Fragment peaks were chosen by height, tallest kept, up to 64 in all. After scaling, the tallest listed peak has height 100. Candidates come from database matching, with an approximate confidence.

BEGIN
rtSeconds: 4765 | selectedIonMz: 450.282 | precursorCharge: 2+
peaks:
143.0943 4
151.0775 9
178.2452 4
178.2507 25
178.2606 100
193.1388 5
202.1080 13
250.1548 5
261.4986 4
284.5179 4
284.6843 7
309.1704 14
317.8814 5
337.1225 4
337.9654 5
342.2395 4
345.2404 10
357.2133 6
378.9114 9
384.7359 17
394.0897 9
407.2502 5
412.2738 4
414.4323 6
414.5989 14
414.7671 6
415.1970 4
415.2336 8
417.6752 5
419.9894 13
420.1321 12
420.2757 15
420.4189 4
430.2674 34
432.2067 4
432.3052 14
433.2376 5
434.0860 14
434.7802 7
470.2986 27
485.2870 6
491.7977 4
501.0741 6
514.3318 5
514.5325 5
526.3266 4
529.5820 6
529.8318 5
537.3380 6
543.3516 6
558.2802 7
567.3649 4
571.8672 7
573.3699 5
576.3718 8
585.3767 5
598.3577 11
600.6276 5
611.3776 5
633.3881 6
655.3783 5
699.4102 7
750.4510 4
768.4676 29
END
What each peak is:
y4 430.27
y5 543.35
b4 357.21
b5 470.30
b6 598.36
b7 655.38
b8 768.47
y5-NH3 526.33
b8-H2O 750.45
Matches:
  TLAAIQGLL - highly likely
  KDLIQGLL - less likely
Different peptides fit this precursor.
Chemical formula: C41H74N10O12 | Calculated mass: 898.5488 Da | Intensity explained: 20% | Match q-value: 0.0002 | From protein: Spectrin alpha chain, non-erythrocytic 1 (SPTAN1, Q13813) | Position in protein: 1901-1909 | Organism: Homo sapiens | Precursor neutral mass: 898.549 Da | Order taken from the database: T1-A4

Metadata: The material is from Homo sapiens. Recorded for this sample: material: brain tumor tissue; clinical group: medulloblastoma; extract: HLA class I immunoprecipitation (W6/32). Protease: none. Instrument: Orbitrap Fusion Lumos (fragmentation by CID).